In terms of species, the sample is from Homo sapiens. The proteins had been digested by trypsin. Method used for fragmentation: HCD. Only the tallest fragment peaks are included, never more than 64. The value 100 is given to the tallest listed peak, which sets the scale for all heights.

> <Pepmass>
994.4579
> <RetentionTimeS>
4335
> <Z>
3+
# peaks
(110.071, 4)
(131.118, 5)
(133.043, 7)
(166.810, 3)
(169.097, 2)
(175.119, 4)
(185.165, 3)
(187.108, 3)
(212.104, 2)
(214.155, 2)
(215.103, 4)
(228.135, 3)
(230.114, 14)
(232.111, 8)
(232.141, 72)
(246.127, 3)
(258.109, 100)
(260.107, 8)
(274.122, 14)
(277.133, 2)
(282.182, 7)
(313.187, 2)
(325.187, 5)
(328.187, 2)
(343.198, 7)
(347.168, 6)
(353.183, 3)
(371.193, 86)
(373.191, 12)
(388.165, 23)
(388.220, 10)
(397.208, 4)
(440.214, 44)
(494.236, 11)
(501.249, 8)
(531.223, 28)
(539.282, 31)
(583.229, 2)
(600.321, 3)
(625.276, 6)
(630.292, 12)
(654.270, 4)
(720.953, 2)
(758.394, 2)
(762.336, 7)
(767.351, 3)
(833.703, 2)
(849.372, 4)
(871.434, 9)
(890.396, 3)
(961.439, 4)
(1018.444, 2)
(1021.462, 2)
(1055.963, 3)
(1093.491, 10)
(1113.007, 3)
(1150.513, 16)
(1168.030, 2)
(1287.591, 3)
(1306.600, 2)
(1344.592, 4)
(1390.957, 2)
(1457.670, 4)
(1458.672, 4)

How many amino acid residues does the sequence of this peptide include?
Length: 26 residues.

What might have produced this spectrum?
#1 [Carbamyl]-DVLC[Carbamidomethyl]VQIAGLC[Carbamidomethyl]HDLGHGPFSHMFDGR [0.99]

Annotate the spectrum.
| m/z | ion |
|---|---|
| 258.109 | b_2 |
| 371.193 | b_3 |
| 232.141 | y_2 |
| 531.223 | b_4 |
| 388.165 | internal C[Carbamidomethyl]VQ |
| 1150.513 | y_10 |
| 230.114 | a_2 |
| 274.122 | internal LC[Carbamidomethyl] |
| 373.191 | internal VLC[Carbamidomethyl] |
| 630.292 | b_5 |
| 494.236 | y_4 |
| 1093.491 | y_9 |
| 871.434 | b_7 |
| 232.111 | internal C[Carbamidomethyl]V-CO |
| 501.249 | internal LC[Carbamidomethyl]VQ |
| 260.107 | internal C[Carbamidomethyl]V |
| 133.043 | C(cam) immonium |
| 343.198 | a_3 |
| 762.336 | y_6 |
| 625.276 | y_5 |
| 347.168 | y_3 |
| 1458.672 | y_13 iso1 |
| 1457.670 | y_13 |
| 1344.592 | y_12 |
| 110.071 | H immonium |
| 849.372 | y_7 |
| 175.119 | y_1 |
| 228.135 | internal VQ |
| 353.183 | b_3-H2O |
| 1055.963 | y_19^2+ |
| 246.127 | internal LC[Carbamidomethyl]-CO |
| 1168.030 | y_21-NH3^2+ |
| 313.187 | internal QIA |

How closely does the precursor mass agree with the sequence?
Theory gives m/z 994.4583; the error is then -0.4 ppm.